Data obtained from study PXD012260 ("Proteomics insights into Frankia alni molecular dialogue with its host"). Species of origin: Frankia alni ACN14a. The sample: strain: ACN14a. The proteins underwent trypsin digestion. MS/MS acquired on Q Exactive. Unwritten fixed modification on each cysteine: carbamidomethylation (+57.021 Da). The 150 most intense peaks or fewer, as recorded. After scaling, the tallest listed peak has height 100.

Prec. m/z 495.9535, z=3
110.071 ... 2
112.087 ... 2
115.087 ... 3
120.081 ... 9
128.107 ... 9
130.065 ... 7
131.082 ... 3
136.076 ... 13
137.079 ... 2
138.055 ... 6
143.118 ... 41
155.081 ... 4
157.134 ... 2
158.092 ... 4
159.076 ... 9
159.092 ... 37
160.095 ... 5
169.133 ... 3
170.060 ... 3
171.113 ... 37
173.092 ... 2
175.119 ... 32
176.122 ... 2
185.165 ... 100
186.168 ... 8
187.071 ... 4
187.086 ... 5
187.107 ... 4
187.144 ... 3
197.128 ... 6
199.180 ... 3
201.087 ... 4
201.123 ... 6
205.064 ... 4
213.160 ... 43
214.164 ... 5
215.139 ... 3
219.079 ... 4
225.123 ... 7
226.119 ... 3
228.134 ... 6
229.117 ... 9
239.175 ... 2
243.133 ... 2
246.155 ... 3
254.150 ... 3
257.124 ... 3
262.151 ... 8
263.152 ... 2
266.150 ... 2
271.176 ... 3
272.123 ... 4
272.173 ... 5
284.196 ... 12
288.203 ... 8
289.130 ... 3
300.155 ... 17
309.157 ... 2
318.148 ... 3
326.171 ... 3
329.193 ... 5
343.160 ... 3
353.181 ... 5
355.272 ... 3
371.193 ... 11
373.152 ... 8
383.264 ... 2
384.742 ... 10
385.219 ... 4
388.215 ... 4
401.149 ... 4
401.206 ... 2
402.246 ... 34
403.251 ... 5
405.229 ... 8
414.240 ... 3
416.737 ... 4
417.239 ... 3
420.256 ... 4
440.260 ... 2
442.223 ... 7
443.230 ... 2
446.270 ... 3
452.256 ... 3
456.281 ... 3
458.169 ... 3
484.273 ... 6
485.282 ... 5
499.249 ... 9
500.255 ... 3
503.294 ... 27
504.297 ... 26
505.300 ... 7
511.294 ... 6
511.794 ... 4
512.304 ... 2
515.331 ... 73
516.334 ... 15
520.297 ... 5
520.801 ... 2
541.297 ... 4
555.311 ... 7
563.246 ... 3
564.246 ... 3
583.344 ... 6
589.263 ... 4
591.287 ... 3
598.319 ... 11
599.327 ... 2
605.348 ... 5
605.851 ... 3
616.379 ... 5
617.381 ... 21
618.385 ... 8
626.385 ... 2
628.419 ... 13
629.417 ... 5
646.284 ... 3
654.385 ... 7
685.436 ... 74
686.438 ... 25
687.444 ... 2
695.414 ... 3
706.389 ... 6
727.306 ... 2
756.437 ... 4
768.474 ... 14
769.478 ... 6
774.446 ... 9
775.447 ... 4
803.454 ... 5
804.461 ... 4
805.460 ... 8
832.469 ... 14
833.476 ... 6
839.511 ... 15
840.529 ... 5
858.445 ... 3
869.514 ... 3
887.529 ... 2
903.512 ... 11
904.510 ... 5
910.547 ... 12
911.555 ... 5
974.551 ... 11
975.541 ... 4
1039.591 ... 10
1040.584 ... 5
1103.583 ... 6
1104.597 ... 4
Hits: {"LVAVEAAM(+15.99)GLINLR": "firm, 99%"}
Molecular formula: C65H116N18O19S | Precursor error: +0.1 ppm | Intensity explained: 61% | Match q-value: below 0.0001 | Protein: Acyl-CoA dehydrogenase (FRAAL3976, Q0RIP9) | Position in protein: 664-677 | Protein's organism: Frankia alni | Order not fixed by the main ion series: L1-V2
Peak annotations: 112.087 is Imm-R-NH3, 143.118 is int VA-CO, 158.092 is y1-NH3, 171.113 is int VA, 173.092 is int EA-CO, 175.119 is y1, 176.122 is y1 isotope, 185.165 is a2, 186.168 is a2 isotope, 201.087 is int EA, 201.123 is int VE-CO, 205.064 is int M(+15.99)G, 213.160 is b2, 214.164 is b2 isotope, 219.079 is int AM(+15.99), 228.134 is int IN, 229.117 is int VE, 271.176 is y2-NH3, 272.123 is int EAA, 284.196 is b3, 288.203 is y2, 300.155 is int AVE, 318.148 is int M(+15.99)GL, 355.272 is a4, 371.193 is int AVEA, 383.264 is b4, 384.742 is y7-CH4SO++, 385.219 is y3-NH3, 402.246 is y3, 403.251 is y3 isotope, 416.737 is y7++, 417.239 is y7++ isotope, 420.256 is y8-CH4SO++, 452.256 is y8++, 512.304 is b5, 515.331 is y4, 516.334 is y4 isotope, 583.344 is b6, 626.385 is a7, 628.419 is y5, 629.417 is y5 isotope, 654.385 is b7, 685.436 is y6, 686.438 is y6 isotope, 687.444 is y6 2nd isotope, 768.474 is y7-CH4SO, 769.478 is y7-CH4SO isotope, 832.469 is y7, 833.476 is y7 isotope, 839.511 is y8-CH4SO, 858.445 is b9, 903.512 is y8, 904.510 is y8 isotope, 910.547 is y9-CH4SO, 911.555 is y9-CH4SO isotope, 974.551 is y9, 1039.591 is y10-CH4SO, 1103.583 is y10